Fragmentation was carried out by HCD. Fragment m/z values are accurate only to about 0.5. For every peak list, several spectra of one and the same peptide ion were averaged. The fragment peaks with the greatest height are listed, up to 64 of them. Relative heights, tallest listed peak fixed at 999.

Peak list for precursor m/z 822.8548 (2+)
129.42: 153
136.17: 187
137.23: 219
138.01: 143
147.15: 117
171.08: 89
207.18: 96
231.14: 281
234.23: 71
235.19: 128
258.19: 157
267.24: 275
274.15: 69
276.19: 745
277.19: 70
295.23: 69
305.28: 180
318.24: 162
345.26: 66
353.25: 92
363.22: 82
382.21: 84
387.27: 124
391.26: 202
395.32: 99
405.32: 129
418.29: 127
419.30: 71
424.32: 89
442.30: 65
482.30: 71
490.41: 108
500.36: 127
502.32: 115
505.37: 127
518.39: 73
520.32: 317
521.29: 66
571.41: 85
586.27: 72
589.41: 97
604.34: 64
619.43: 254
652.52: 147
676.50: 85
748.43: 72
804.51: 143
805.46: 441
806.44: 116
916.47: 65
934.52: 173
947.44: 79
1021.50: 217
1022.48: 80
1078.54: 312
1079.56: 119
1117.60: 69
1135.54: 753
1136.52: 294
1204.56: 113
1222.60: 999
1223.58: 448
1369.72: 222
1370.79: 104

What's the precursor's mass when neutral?
Neutral mass = 2 × (m/z − 1.00728) = 1643.695 Da.

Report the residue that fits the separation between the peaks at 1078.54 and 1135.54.
Observed difference: 57.00. Matching residue: glycine (G). Residue mass: 57.02.

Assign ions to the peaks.
147.15 = y1 +K; 391.26 = y3 +DE; 520.32 = y4 +E; 619.43 = y5 +V; 748.43 = y6 +E; 805.46 = y7 +G; 934.52 = y8 +E; 1021.50 = y9 +S; 1078.54 = y10 +G; 1135.54 = y11 +G; 1222.60 = y12 +S; 916.47 = y8-H2O; 1117.60 = y11-H2O; 1204.56 = y12-H2O; 676.50 = y13-H2O²⁺; 405.32 = b4-H2O; 395.32 = a4; 482.30 = a5; 258.19 = b3-H2O or y2-H2O; 276.19 = y2 or b3; 502.32 = y4-H2O or y9-H2O²⁺; 1369.72 = y13 or b14; 521.29 = y4 13C; 806.44 = y7 13C; 1022.48 = y9 13C; 1079.56 = y10 13C; 1136.52 = y11 13C; 1223.58 = y12 13C

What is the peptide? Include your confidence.
1. GAFFSGGSEGEVEDEK: very strong

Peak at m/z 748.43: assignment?
The ion y6 gives the peak at m/z 748.43; it corresponds to the last 6 residues (EVEDEK), charge 1+.

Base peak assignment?
The signal at m/z 1222.60 is annotated y12: the last 12 residues (SGGSEGEVEDEK), charge 1+.

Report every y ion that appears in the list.
y1, y3, y4, y5, y6, y7, y8, y9, y10, y11 and y12.